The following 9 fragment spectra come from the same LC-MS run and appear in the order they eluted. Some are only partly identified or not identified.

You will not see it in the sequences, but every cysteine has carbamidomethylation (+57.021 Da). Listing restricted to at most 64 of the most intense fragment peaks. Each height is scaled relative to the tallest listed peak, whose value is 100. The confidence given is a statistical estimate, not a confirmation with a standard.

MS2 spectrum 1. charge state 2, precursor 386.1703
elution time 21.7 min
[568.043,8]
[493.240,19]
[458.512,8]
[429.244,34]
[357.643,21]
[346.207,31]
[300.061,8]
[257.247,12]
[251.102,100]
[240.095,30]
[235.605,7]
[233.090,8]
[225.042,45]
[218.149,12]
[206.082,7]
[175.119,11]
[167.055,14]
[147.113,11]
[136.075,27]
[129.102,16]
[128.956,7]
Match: no confident match

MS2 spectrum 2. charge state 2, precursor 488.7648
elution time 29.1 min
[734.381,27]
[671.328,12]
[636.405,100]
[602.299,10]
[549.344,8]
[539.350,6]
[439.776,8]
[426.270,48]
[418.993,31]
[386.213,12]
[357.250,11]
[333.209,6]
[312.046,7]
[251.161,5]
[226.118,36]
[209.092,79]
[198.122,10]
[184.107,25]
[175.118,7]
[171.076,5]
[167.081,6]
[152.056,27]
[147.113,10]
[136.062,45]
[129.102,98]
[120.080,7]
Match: unassigned

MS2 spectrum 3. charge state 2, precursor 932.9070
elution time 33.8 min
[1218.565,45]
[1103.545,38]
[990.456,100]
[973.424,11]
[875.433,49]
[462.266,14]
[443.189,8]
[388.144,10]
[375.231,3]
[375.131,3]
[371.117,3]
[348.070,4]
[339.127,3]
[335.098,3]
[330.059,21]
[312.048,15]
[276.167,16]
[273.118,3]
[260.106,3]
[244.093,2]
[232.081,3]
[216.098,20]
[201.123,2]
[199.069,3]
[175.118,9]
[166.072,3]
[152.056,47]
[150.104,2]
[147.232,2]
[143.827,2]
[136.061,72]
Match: no reliable match

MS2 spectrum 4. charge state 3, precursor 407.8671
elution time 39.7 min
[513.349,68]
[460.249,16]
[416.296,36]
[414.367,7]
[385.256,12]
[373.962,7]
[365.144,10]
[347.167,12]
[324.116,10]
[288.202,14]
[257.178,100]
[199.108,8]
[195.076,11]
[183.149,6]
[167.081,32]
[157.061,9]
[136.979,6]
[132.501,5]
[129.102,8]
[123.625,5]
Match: no peptide assigned

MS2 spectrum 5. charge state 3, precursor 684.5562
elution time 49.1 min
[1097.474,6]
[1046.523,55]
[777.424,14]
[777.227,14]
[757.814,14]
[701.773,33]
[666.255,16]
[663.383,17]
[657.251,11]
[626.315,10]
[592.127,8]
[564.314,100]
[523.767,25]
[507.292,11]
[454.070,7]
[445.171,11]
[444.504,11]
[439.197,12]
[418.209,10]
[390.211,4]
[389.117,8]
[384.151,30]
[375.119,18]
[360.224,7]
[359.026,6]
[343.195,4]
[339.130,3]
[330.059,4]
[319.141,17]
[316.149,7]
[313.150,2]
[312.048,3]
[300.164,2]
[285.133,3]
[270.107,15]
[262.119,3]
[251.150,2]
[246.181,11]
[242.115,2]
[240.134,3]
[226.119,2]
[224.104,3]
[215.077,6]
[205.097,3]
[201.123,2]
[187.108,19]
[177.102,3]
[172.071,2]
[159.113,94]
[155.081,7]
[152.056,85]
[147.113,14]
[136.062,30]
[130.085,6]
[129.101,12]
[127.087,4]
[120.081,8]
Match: unassigned

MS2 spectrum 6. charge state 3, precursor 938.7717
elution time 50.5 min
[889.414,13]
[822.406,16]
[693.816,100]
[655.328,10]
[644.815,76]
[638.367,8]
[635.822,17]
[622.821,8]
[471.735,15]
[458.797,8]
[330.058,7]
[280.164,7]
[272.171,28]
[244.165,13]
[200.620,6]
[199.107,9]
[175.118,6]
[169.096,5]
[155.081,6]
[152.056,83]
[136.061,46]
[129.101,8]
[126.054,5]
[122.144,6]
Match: no reliable match

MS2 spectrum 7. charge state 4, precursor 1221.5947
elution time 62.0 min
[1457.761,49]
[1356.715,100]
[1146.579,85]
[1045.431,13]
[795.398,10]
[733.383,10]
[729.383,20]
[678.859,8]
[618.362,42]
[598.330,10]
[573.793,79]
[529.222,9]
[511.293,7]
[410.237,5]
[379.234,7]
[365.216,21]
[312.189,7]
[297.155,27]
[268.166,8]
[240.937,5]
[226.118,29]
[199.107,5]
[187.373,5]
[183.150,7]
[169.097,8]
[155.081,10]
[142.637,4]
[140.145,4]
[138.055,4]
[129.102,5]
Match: none found

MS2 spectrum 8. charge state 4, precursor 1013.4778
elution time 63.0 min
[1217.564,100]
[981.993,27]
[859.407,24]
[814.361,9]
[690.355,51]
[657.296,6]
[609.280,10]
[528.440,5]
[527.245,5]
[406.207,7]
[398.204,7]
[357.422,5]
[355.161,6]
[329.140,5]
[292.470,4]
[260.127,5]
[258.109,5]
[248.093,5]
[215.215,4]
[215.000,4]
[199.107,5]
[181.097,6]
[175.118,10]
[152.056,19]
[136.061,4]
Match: no confident match

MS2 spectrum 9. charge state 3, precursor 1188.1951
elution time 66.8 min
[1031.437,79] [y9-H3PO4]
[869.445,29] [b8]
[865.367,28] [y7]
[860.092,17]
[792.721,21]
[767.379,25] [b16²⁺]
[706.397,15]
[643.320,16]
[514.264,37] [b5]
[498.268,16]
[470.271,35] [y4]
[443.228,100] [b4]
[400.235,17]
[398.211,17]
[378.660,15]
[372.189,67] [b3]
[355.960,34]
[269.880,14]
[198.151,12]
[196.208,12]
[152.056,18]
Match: [Gln->pyro-Glu]-QFIAAQNLGPASGHGTPASSPSSSSLPS[Phospho]PMS[Phospho]PTPR, probability 55%

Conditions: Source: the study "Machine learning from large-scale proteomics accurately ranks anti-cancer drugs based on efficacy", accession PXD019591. Sample origin: Homo sapiens. Recorded for this sample: material: cancer cell line. Protease used: trypsin. Run on Q Exactive Plus.